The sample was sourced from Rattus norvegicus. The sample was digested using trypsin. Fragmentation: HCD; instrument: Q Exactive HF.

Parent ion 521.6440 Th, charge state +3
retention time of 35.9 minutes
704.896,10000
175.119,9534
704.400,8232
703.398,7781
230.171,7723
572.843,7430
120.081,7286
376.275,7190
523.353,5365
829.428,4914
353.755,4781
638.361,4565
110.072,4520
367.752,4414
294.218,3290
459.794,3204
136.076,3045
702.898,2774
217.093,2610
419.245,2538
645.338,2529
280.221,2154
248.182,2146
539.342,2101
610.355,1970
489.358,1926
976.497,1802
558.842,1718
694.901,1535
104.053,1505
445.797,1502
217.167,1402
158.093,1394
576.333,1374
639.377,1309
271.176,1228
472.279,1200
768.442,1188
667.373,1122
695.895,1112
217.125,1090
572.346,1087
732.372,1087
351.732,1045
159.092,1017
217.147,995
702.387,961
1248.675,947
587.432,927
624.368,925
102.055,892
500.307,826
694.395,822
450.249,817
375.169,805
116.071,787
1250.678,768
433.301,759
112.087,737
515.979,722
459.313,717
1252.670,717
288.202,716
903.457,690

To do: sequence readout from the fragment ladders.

The precursor at m/z 521.6440 with charge 3+ has a neutral mass of 1561.910 Da.

y ladder from the C-terminus, baseline water + proton = 19.018:
y1 175.119: +156.101 = R
y2 288.202: +113.083 = L/I
y3 419.245: +131.043 = M
y5 645.338: +226.093 = a gap (could be E + P, in either order)
y6 732.372: +87.034 = S
y7 829.428: +97.056 = P
y8 976.497: +147.069 = F
Between the last y ion and the whole peptide (MH+): 586.42 = K(+229.16) with the terminal +229.16

The steps fix [+229.1629]-K[+229.1629]FPS<gap 226.093>MLR, where a mass stands for residues that they leave open. L = Leu or Ile.

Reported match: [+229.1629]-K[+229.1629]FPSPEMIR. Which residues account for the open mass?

226.093 Da is PE, whose residues add up to 226.095.
The peptide's calculated mass is 1561.906 Da.

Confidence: confident
Peak labels: 175.119 is y1, 288.202 is y2, 419.245 is y3, 645.338 is y5, 732.372 is y6, 829.428 is y7, 976.497 is y8, 587.432 is b1, 294.218 is b1 2+, 367.752 is b2 2+, 459.794 is b4 2+, 572.843 is b6 2+, 638.361 is b7 2+, 694.901 is b8 2+, 158.093 is y1-NH3, 271.176 is y2-NH3, 102.055 is imm(E), 104.053 is imm(M), 112.087 is imm(R-NH3), 120.081 is imm(F), 230.171 is cleaved tag